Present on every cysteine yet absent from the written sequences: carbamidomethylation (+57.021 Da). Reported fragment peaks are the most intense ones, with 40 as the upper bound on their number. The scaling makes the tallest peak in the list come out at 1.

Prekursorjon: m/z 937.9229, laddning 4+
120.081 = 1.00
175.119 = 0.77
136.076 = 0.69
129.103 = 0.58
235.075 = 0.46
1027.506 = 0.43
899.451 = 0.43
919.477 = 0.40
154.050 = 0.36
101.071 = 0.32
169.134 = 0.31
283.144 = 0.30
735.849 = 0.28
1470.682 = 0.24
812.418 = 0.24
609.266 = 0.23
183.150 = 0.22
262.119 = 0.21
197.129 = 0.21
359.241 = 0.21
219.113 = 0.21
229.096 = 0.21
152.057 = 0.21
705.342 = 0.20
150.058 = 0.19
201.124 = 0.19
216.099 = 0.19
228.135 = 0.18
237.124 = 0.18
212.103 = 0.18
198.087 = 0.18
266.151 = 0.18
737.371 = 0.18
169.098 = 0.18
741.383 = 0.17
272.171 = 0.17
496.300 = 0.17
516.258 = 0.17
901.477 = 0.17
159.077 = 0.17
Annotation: none
First choice: unassigned
Precursor neutral mass: 3747.662 Da

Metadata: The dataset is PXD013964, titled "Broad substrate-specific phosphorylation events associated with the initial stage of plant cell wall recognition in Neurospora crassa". The sample was prepared from Neurospora crassa. Sample conditions: strain: FGSC 2489; genotype: wild type; medium: Vogel's salts, pre-grown on 2% sucrose; treatment: D-galacturonic acid + L-rhamnose; dose: 1 mM each; time: 2 minute; extract: IMAC phosphopeptide enrichment. The mass spectrometer was Q Exactive.